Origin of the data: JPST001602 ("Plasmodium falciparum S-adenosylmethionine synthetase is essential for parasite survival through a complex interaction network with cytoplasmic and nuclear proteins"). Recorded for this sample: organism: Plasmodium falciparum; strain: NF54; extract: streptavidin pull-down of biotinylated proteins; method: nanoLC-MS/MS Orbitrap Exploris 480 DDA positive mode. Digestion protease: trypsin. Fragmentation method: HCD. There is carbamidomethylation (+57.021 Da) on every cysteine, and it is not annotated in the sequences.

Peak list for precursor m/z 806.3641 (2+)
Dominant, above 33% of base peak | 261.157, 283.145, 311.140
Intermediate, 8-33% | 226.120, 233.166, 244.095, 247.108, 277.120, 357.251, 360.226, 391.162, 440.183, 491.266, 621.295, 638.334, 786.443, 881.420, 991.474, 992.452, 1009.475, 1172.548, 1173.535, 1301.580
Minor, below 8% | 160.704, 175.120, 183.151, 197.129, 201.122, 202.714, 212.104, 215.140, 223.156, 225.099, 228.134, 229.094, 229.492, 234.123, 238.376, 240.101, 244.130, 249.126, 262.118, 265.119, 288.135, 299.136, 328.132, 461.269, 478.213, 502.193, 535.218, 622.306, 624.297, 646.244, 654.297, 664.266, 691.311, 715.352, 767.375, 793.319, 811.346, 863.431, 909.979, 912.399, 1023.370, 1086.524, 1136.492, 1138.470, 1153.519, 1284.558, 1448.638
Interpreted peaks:
ion	m/z
y2 +NK	261.157
y3 +V	360.226
y4 +M	491.266
y5 +F	638.334
y6 +E	767.375
y7 +N	881.420
y8 +Q	1009.475
y9 +Y	1172.548
y10 +E	1301.580
y11 +F	1448.638
b2 +YF	311.140
b3 +E	440.183
y2-NH3	244.130
y5-NH3	621.295
y8-H2O	991.474
y8-NH3	992.452
y10-NH3	1284.558
a2	283.145
int(NE)	244.095
int(FE-CO)	249.126
int(FE)	277.120
int(NEF)	391.162
int(EYQN)	535.218
Sequences that fit:
- YFEYQNEFMVNK: 0.99
Mods: none; Theoretical neutral mass: 1610.7075 Da; Explained intensity: 59%; Bond coverage: 10 of 11; Order not shown by the fragments: N11-K12